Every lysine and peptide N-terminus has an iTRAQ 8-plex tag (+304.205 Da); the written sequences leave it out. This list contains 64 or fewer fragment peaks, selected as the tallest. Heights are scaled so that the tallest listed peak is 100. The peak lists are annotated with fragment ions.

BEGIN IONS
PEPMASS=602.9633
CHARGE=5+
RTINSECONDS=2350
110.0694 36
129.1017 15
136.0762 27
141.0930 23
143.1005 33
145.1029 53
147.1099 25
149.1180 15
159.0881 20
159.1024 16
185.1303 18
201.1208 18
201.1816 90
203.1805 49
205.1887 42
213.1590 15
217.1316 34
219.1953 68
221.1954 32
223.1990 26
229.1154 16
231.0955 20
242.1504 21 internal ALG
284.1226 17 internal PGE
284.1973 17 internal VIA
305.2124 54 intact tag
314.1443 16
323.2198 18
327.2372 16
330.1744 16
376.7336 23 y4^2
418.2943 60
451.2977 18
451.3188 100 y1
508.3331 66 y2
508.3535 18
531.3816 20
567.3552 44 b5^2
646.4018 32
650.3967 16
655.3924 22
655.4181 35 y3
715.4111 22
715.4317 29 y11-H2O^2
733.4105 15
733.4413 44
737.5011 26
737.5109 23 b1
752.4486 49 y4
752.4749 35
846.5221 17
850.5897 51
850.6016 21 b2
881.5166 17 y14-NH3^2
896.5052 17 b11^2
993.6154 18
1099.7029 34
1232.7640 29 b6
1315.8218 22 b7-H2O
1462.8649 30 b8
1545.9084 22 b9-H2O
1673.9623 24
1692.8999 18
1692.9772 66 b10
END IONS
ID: KLPGEVTETEVIALGLPFGK (confidence 99%)
PTMs: only the fixed ones; Molecular formula: C118[13C]21H232N31[15N]3O38; Calculated monoisotopic mass: 3009.7882 Da; Precursor mass error: -2.7 ppm; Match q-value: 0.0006; Protein: RRM domain-containing protein (PTBP2, A0ABI7YGF8); Protein's organism: Felis catus; Precursor neutral mass: 3009.780 Da

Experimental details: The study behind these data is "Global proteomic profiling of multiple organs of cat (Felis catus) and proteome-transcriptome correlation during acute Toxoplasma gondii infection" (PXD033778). Biological source: Felis catus. Conditions of this sample: time: 7 days post-infection. Proteolysis: trypsin. MS/MS acquired on TripleTOF 5600.